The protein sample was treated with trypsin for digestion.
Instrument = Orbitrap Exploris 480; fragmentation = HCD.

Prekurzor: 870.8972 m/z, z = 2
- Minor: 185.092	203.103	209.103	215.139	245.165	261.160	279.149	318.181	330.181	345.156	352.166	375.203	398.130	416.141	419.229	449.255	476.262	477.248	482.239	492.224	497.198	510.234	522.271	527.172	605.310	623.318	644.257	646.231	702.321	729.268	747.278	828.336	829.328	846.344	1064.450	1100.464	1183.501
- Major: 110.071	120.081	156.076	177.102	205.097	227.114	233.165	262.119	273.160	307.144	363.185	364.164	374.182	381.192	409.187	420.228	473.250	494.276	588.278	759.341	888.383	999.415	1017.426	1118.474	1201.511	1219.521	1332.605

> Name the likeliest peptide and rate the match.
GFGFITTEEGNDVFAH (prob. 99%)

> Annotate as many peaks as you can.
ion	m/z
y1	156.076
y2	227.114
y3	374.182
y4	473.250
y5	588.278
y6	702.321
y7	759.341
y8	888.383
y9	1017.426
y10	1118.474
y11	1219.521
y12	1332.605
b2	205.097
b3	262.119
b4	409.187
b5	522.271
b6	623.318
y2-H2O	209.103
y9-H2O	999.415
y10-H2O	1100.464
y11-H2O	1201.511
b6-H2O	605.310
a2	177.102
a4	381.192
a5	494.276
int TT-H2O	185.092
int TT	203.103
int IT	215.139
int FI-CO	233.165
int FI	261.160
int GFI	318.181
int FGF	352.166
int EGND	416.141
int GFIT	419.229
imm H	110.071
imm F	120.081

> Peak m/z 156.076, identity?
At m/z 156.076 the ion is y1, which denotes the last residue (H), charge 1+.

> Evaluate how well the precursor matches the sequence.
By calculation the m/z is 870.8968, which means an error of +0.4 ppm.

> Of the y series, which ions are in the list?
y1, y2, y3, y4, y5, y6, y7, y8, y9, y10, y11 and y12.

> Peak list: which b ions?
b2, b3, b4, b5 and b6.